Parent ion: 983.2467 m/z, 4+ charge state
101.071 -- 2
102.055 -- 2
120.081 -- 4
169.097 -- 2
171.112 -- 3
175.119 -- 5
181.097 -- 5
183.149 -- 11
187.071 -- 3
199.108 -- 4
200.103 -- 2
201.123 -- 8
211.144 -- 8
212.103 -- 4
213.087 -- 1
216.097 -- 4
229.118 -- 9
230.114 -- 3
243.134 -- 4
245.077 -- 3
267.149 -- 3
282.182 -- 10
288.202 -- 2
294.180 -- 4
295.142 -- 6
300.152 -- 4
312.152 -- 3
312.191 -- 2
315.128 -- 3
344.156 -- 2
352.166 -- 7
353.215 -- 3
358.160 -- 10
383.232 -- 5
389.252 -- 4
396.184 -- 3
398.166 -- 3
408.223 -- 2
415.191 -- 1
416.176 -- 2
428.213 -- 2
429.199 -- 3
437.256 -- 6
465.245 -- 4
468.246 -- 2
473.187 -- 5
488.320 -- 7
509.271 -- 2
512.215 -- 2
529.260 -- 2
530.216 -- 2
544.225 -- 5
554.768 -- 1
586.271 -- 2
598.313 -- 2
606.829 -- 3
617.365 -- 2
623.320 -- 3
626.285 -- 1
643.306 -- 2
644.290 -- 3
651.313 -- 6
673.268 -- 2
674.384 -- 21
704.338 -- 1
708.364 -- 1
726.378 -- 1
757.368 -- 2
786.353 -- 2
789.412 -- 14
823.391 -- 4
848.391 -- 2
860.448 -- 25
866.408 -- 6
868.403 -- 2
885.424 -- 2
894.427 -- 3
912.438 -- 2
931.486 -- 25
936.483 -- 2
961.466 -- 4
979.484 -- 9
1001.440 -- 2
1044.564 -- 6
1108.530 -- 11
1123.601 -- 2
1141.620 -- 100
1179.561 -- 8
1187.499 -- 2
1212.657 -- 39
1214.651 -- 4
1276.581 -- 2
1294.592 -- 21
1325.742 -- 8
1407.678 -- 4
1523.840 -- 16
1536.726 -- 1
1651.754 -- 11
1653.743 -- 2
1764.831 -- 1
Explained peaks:
175.119 → y1 +R
288.202 → y2 +L
389.252 → y3 +T
488.320 → y4 +V
617.365 → y5 +E
674.384 → y6 +G
789.412 → y7 +D
860.448 → y8 +A
931.486 → y9 +A
1044.564 → y10 +L
1141.620 → y11 +P
1212.657 → y12 +A
606.829 → y12++
1325.742 → y13 +I
1523.840 → y15 +PT
295.142 → b2 +FF
352.166 → b3 +G
465.245 → b4 +I
651.313 → b6 +GE
866.408 → b8 +SQ
979.484 → b9 +L
1108.530 → b10 +E
1179.561 → b11 +A
1294.592 → b12 +D
1407.678 → b13 +L
1536.726 → b14 +E
1651.754 → b15 +D
1764.831 → b16 +I
1123.601 → y11-H2O
598.313 → y12-NH3++
848.391 → b8-H2O
961.466 → b9-H2O
1276.581 → b12-H2O
267.149 → a2
437.256 → a4
623.320 → a6
169.097 → internal AP
171.112 → internal GI
181.097 → internal PT-H2O
183.149 → internal PL-CO
187.071 → internal GE
199.108 → internal PT
200.103 → internal AQ
201.123 → internal VT
211.144 → internal PL
212.103 → internal NP
216.097 → internal SQ
229.118 → internal DL
230.114 → internal QT
243.134 → internal LE
245.077 → internal ED
282.182 → internal IAP
294.180 → internal PTI-H2O
312.191 → internal PTI
315.128 → internal DAQ
344.156 → internal QTN
358.160 → internal DLE
383.232 → internal PTIA
415.191 → internal AQTN
416.176 → internal DAQT
428.213 → internal IDAQ
429.199 → internal LEAD
468.246 → internal PLAAD
473.187 → internal DLED
101.071 → imm(Q)
102.055 → imm(E)
120.081 → imm(F)
Plausible peptides: {"FFGIGESQLEADLEDIIDAQTNPTIAPLAADGEVTLR": "99%"}
Mods: none
Calculated mass: 3928.9582 Da
Explained intensity: 88%
Cleavages seen: 27 of 36
From protein: Putative competence-damage inducible protein (cinA, P46323)
Residues: 189-225
Taxon: Bacillus subtilis
Precursor neutral mass: 3928.958 Da
Residues the ladder does not order: G5-E6, S7-Q8, I17-N22, P23-T24

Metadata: Sample species: Bacillus subtilis subsp. subtilis str. 168. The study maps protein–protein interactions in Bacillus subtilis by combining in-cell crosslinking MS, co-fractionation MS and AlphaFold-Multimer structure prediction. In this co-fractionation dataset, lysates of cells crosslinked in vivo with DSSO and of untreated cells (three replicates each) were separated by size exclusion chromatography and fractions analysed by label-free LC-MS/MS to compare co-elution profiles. Proteolytic enzyme: trypsin. Instrument = Q Exactive.